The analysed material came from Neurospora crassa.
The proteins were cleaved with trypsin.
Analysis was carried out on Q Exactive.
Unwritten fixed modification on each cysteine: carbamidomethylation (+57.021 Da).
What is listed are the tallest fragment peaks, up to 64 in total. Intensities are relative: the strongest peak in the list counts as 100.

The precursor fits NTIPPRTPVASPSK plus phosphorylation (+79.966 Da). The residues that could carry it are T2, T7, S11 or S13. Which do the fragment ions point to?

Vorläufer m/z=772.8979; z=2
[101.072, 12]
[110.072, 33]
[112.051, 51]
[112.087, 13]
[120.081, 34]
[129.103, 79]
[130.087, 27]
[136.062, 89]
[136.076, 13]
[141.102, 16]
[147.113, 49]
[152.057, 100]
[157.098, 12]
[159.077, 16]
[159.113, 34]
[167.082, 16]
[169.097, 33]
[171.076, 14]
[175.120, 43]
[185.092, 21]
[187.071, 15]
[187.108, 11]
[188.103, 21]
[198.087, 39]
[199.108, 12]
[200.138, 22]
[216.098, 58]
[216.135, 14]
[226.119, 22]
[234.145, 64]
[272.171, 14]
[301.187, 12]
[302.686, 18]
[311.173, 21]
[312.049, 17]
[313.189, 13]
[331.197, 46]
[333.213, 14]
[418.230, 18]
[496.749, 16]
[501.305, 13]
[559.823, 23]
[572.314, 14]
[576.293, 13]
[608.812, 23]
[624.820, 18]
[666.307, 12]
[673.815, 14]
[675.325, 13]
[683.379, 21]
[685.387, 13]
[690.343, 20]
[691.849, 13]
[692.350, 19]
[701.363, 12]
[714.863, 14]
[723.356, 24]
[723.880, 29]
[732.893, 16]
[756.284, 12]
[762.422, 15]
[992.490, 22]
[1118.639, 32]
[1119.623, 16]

Checked against y4 at 418.230 and y7 at 685.387: T7 fits, no fit for S11. When tested against b2 at 216.098 and y11++ at 608.812, the placement at T7 holds and the placement at T2 does not. Checked against y2 at 234.145, y3 at 331.197 and y4 at 418.230: T7 fits, no fit for S13. The site turns out to be T7: NTIPPRT(+79.97)PVASPSK.

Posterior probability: 0.98
Peak annotations: y1-H2O at 129.103 | y2 at 234.145 | b2 at 216.098 | y1 at 147.113 | y3 at 331.197 | b2-H2O at 198.087 | y11-H3PO4 at 1118.639 | y1-NH3 at 130.087 | y11-H3PO4++ at 559.823 | y11++ at 608.812 | b3-H2O at 311.173 | a2 at 188.103 | y4 at 418.230 | b7-H3PO4 at 762.422 | y2-H2O at 216.135 | y3-H2O at 313.189 | immonium R-NH3 at 112.087 | y7 at 685.387 | a3 at 301.187